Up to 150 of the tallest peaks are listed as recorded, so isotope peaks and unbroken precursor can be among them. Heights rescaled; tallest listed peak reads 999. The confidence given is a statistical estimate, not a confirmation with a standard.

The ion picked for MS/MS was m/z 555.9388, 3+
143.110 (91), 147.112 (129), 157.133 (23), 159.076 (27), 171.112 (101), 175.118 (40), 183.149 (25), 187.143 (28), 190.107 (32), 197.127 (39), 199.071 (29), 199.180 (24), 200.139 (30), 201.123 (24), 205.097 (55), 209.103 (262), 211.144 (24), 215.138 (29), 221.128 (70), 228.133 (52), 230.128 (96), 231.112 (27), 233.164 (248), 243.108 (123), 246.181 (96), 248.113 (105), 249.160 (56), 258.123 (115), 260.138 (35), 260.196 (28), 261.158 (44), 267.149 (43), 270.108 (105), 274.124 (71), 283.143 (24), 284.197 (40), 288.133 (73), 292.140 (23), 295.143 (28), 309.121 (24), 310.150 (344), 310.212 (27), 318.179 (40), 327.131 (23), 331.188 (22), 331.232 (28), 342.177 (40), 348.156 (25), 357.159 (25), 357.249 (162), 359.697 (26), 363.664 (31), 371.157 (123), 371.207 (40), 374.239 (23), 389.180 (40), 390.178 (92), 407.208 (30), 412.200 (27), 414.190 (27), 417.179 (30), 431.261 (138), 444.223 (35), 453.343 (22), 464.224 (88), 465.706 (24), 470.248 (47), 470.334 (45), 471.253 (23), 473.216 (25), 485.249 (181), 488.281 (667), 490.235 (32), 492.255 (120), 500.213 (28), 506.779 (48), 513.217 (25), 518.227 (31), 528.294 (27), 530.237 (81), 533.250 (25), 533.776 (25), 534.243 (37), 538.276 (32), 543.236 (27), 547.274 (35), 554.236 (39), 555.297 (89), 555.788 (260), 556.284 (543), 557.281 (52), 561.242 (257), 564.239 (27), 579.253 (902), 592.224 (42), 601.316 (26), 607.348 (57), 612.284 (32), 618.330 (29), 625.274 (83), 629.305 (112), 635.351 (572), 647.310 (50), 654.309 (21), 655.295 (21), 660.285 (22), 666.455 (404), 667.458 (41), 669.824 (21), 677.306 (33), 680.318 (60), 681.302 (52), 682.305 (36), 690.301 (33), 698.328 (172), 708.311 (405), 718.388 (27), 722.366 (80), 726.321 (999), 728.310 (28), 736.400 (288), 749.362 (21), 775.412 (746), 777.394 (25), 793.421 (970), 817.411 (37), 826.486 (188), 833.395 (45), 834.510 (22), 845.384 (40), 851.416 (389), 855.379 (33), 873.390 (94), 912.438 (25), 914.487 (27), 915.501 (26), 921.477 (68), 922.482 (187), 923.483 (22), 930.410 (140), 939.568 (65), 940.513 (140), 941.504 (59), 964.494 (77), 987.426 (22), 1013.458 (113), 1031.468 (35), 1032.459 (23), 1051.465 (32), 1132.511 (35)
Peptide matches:
- HATPGDFFGTFGGQVK [near certain]
Mods: none
Chemical formula: C77H108N20O22
Calculated monoisotopic mass: 1664.7947 Da
Neutral mass: 1664.795 Da
Order not fixed by the main ion series: H1-A2
Peak assignments: 147.112 = y1, 159.076 = internal GT, 200.139 = internal QV-CO, 205.097 = internal FG, 209.103 = b2, 228.133 = internal QV, 243.108 = internal GGQ, 246.181 = y2, 267.149 = internal FF-CO, 270.108 = internal PGD, 292.140 = b3-H2O, 295.143 = internal FF, 310.150 = b3, 318.179 = y6^2, 342.177 = internal GGQV, 359.697 = y7-H2O^2, 363.664 = b7^2, 371.157 = internal TPGD, 374.239 = y3, 390.178 = internal FGGQ, 407.208 = b4, 417.179 = internal PGDF, 431.261 = y4, 464.224 = b5, 465.706 = b9^2, 488.281 = y5, 561.242 = b6-H2O, 579.253 = b6, 618.330 = y6-NH3, 635.351 = y6, 669.824 = y13-H2O^2, 698.328 = a7, 708.311 = b7-H2O, 718.388 = y7-H2O, 726.321 = b7, 736.400 = y7, 775.412 = y8-H2O, 793.421 = y8, 855.379 = b8-H2O, 873.390 = b8, 922.482 = y9-H2O, 923.483 = y9-H2O M+1, 930.410 = b9, 1013.458 = b10-H2O, 1031.468 = b10
Another precursor seems to contribute: FIEDFEALK, charge 2, m/z 556.29; its peaks: 260.196 = y2, 261.158 = b2, 331.232 = y3, 607.348 = y5, 851.416 = y7, 964.494 = y8

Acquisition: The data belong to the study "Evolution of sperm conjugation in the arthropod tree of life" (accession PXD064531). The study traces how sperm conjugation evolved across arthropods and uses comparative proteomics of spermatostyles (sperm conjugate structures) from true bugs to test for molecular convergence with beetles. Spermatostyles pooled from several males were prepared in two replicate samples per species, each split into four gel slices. Sample conditions: organism: Cuerna striata; material: spermatostyles (pooled from several males); extract: SDS-PAGE gel slice, in-gel tryptic digest; fraction: gel slice 2. The proteins had been digested by trypsin. MS/MS acquired on Orbitrap Fusion Lumos.